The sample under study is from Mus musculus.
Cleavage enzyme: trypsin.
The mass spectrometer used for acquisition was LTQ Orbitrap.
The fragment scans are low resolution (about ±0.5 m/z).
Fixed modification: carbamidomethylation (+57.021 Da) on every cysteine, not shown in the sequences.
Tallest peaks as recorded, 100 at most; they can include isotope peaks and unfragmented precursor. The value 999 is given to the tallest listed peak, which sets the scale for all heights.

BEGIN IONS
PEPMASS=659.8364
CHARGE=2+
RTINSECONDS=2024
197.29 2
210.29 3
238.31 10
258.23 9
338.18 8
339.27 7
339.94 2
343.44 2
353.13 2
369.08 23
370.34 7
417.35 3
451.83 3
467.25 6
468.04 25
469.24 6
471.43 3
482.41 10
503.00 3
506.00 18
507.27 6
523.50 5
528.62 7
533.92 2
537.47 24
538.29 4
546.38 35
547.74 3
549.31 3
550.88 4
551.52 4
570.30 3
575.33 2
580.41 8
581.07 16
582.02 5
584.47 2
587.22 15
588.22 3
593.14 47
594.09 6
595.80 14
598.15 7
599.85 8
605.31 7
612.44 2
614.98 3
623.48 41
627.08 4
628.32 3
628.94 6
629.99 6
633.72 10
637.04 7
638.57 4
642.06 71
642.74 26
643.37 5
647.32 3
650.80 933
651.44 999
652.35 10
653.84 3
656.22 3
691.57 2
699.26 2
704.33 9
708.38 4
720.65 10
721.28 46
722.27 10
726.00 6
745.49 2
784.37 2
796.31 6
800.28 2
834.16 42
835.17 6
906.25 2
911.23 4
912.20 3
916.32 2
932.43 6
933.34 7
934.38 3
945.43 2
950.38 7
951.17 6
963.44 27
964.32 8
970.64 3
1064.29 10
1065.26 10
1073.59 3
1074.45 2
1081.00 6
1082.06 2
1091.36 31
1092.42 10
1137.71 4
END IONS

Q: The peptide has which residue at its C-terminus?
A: R, that is, arginine.

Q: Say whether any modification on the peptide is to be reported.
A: Yes. Present: a heavy SILAC label on R11.

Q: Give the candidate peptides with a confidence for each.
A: QVQEIQSHMGR(+6.02) - secure

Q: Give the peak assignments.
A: 369.08 = y3+, 593.14 = y5+, 721.28 = y6+, 834.16 = y7+, 963.44 = y8+, 1091.36 = y9+, 546.38 = y9++, 468.04 = b4-NH3+, 650.80 = parent-H2O++, 469.24 = b4-NH3+ isotope, 594.09 = y5+ isotope, 722.27 = y6+ isotope, 835.17 = y7+ isotope, 964.32 = y8+ isotope, 1092.42 = y9+ isotope

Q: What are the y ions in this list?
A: y3, y5, y6, y7, y8 and y9.

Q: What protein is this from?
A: Golgi SNAP receptor complex member 2 (Gosr2, O35166), residues 11 to 21.

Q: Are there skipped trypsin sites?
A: No site was missed.